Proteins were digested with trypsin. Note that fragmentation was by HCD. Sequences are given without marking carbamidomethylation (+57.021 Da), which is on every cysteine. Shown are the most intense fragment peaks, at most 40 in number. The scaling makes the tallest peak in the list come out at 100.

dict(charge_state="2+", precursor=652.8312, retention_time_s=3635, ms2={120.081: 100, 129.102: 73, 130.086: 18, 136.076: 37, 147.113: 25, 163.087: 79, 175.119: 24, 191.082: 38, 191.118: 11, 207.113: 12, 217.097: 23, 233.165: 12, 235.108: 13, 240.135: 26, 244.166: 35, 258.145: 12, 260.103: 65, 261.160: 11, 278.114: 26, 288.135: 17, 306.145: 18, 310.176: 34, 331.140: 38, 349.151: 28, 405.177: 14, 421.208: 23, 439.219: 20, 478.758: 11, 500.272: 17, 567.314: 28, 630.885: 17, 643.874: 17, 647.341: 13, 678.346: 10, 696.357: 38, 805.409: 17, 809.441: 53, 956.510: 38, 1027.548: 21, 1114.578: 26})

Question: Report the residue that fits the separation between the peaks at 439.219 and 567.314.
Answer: The residue mass of lysine (K) is 128.095, which matches the gap of 128.095.

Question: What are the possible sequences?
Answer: [Carbamyl]-FSAFLEKEYK (prob. 99%)

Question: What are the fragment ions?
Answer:
- imm(F), 120.081
- y1-18, 129.102
- y1-17, 130.086
- imm(Y), 136.076
- y1, 147.113
- a1, 163.087
- b1, 191.082
- int(FL-28), 233.165
- int(EK-18), 240.135
- int(EK), 258.145
- b2-18, 260.103
- int(FL), 261.160
- b2, 278.114
- int(SAF-18), 288.135
- int(SAF), 306.145
- y2, 310.176
- b3-18, 331.140
- b3, 349.151
- y3-18, 421.208
- y3, 439.219
- y7^2, 478.758
- int(LEKE), 500.272
- y4, 567.314
- y5-18, 678.346
- y5, 696.357
- y6, 809.441
- y7, 956.510
- y8, 1027.548
- y9, 1114.578

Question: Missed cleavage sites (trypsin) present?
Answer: Missed cleavages: 1; C-terminal to K7.

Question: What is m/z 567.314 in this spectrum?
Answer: At m/z 567.314: y4, corresponding to the last 4 residues (KEYK), charge 1+.

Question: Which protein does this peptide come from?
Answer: Glycogen phosphorylase, brain form (PYGB, P11216), residues 546 to 555.

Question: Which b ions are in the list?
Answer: b1, b2 and b3.